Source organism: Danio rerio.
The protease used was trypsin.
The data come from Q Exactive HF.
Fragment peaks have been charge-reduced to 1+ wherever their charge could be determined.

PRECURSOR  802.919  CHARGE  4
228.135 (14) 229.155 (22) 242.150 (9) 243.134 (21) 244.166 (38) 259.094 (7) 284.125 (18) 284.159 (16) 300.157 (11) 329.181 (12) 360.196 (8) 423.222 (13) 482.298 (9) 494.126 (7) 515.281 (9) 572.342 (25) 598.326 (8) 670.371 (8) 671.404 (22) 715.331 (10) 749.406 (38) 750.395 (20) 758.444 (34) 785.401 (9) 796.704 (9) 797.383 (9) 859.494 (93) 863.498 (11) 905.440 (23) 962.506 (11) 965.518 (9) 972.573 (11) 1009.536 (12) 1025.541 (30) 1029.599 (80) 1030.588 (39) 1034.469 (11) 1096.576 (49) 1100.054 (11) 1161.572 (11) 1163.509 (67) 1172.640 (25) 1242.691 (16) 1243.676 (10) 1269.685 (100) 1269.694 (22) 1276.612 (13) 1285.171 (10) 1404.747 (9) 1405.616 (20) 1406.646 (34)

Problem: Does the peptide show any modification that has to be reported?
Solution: None to report.

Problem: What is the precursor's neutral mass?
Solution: (m/z − 1.00728) × 4 = 3207.647 Da.

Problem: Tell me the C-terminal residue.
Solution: Lysine, K.

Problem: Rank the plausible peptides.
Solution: IEGLTDEFEELEFLSTINVGLTSVTNLPK 0.99

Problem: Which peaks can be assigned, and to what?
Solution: y_2+ at 244.166, y_5+ at 572.342, y_6+ at 671.404, y_7+ at 758.444, y_8+ at 859.494, y_9+ at 972.573, y_10+ at 1029.599, y_12+ at 1242.691, b_2+ at 243.134, b_3+ at 300.157, b_8+ at 905.440, b_9+ at 1034.469, b_10+ at 1163.509, b_11+ at 1276.612, b_12+ at 1405.616, internal IN at 228.135, internal EE at 259.094, internal TIN at 329.181

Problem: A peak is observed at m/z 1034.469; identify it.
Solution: At m/z 1034.469 the ion is b_9+, which denotes the first 9 residues (IEGLTDEFE), charge 1+.

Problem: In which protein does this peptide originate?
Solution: Acidic leucine-rich nuclear phosphoprotein 32 family member A (anp32a, Q7ZUP0), residues 34 to 62.

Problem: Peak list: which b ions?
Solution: b2, b3, b8, b9, b10, b11 and b12.